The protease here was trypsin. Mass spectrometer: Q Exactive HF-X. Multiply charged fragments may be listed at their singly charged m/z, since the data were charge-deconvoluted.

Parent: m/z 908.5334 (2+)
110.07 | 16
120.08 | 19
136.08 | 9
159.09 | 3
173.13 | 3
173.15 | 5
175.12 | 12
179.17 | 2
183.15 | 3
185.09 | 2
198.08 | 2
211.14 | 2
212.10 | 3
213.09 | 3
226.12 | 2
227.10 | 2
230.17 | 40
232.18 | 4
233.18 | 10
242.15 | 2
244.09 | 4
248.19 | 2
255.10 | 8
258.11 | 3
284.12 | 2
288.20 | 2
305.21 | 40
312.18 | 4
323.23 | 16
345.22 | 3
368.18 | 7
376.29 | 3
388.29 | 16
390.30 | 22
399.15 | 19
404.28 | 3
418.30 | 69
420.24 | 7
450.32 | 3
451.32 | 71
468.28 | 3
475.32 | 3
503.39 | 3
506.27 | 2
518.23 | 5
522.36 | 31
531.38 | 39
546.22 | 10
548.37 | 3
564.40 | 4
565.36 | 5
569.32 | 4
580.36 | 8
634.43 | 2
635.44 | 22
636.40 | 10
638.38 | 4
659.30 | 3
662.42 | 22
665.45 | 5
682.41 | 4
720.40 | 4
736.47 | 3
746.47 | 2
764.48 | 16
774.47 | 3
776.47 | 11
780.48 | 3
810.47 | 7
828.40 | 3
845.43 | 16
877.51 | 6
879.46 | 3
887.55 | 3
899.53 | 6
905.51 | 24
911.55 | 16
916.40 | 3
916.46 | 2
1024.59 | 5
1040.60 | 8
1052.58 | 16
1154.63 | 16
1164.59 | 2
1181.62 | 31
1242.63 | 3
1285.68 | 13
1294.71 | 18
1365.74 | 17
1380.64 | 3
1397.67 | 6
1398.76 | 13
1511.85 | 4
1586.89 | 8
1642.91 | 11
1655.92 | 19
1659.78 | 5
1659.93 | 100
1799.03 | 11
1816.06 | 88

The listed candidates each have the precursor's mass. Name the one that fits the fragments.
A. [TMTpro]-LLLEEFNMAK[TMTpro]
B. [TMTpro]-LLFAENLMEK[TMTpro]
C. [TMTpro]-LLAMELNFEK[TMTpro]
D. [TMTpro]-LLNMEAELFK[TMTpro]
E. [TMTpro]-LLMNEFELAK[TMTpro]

E, [TMTpro]-LLMNEFELAK[TMTpro]. Number of matched b and y ions: 8 for A, 7 for B, 7 for C, 10 for D and 18 for E.

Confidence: 99%
Annotation: 120.08 imm F | 244.09 internal NE | 305.21 whole tag | 390.30 a1 | 418.30 b1 | 451.32 y1 | 503.39 a2 | 522.36 y2 | 531.38 b2 | 634.43 a3 | 635.44 y3 | 662.42 b3 | 746.47 y4-H2O | 764.48 y4 | 776.47 b4 | 877.51 a5 | 899.53 p-H2O++ | 905.51 b5 | 911.55 y5 | 1024.59 a6 | 1040.60 y6 | 1052.58 b6 | 1154.63 y7 | 1164.59 b7-NH3 | 1181.62 b7 | 1285.68 y8 | 1294.71 b8 | 1365.74 b9 | 1398.76 y9 | 1816.06 p